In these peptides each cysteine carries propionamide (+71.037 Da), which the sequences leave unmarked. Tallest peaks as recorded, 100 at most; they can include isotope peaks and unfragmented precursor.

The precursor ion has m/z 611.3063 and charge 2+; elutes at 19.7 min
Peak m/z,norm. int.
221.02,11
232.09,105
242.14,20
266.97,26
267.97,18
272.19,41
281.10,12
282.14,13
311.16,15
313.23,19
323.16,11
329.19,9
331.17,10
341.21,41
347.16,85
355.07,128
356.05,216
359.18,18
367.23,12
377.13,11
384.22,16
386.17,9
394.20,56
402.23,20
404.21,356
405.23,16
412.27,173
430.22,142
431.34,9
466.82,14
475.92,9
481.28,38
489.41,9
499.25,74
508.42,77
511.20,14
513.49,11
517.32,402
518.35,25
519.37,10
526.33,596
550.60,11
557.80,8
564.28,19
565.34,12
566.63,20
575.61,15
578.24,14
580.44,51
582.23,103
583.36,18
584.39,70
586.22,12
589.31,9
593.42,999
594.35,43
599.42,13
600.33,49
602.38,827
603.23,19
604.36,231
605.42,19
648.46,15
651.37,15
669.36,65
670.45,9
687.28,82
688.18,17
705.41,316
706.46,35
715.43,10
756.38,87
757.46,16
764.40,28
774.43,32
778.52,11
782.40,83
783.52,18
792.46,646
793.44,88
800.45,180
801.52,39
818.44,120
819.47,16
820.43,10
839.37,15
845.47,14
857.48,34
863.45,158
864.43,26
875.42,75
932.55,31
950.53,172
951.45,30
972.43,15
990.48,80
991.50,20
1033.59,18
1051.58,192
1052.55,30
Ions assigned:
602.38 → precursor-H2O²⁺
792.46 → y8
526.33 → y11²⁺
517.32 → y5 or b6
404.21 → y4
705.41 → y7
604.36 → y6
1051.58 → y11
800.45 → b9-H2O
412.27 → b5-H2O
950.53 → y10
863.45 → y9
430.22 → b5
818.44 → b9
232.09 → y2
793.44 → y8+i
347.16 → y3
687.28 → b8-H2O
990.48 → b11
875.42 → b10
600.33 → b7-H2O
272.19 → b3
341.21 → b4-H2O
801.52 → b9-H2O+i
706.46 → y7+i
857.48 → b10-H2O
774.43 → y8-H2O
932.55 → y10-H2O
1052.55 → y11+i
951.45 → y10+i
864.43 → y9+i
991.50 → b11+i
402.23 → a5
605.42 → y6+i
688.18 → b8-H2O+i
405.23 → y4+i
819.47 → b9+i
431.34 → b5+i
Best match: AVTSASTSLGDGR [99%]
Formula: C48H84N16O21
Calculated mass: 1220.5997 Da
Explained intensity: 67%
Bond coverage: 9 of 12
Neutral mass: 1220.598 Da
Order not fixed by the main ion series: A1-V2, S8-L9, G12-R13

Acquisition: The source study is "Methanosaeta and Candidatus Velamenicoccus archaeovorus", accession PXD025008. Protein digestion was performed with trypsin. Spectra were acquired by CID fragmentation; the instrument was LTQ Orbitrap Velos. Expect fragment mass errors of up to 0.5 m/z.